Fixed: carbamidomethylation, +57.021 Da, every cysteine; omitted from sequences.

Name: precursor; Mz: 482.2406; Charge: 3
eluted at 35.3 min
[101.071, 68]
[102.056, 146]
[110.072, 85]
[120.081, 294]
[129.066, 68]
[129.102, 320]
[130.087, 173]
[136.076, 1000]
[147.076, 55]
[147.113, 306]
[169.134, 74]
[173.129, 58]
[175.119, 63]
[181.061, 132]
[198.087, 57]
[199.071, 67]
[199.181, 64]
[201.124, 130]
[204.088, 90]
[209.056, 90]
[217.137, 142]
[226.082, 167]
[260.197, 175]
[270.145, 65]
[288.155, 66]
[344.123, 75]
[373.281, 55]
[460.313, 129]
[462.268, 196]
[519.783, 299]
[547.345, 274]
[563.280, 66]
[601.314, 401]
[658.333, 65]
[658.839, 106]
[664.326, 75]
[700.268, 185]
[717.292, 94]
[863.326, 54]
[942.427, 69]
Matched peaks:
102.056,a1
129.102,y1-H2O
130.087,y1-NH3
136.076,immonium Y
147.113,y1
173.129,int. SL-CO
201.124,int. SL
226.082,b2-H2O
260.197,y2
270.145,int. SSL-H2O
288.155,int. SSL
373.281,y3
460.313,y4
462.268,y8++
519.783,y9++
547.345,y5
601.314,y10++
658.333,y11++
717.292,b6-H2O
Top hit: ENYDRGYSSLLK [99%]
Precursor error: +0.4 ppm
Backbone bonds with an ion: 9 of 11
From protein: Probable ATP-dependent RNA helicase DDX5 (DDX5, P17844)
Protein positions: 512-523
Order not fixed by the main ion series: R5-Y7

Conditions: The sample material stems from Homo sapiens. Sample details: strain: HEK293T; medium: DMEM with 10% fetal calf serum and 2 mM glutamine; method: Q Exactive, HCD, label-free. Peptides were produced with trypsin as the protease. Fragmentation type: HCD.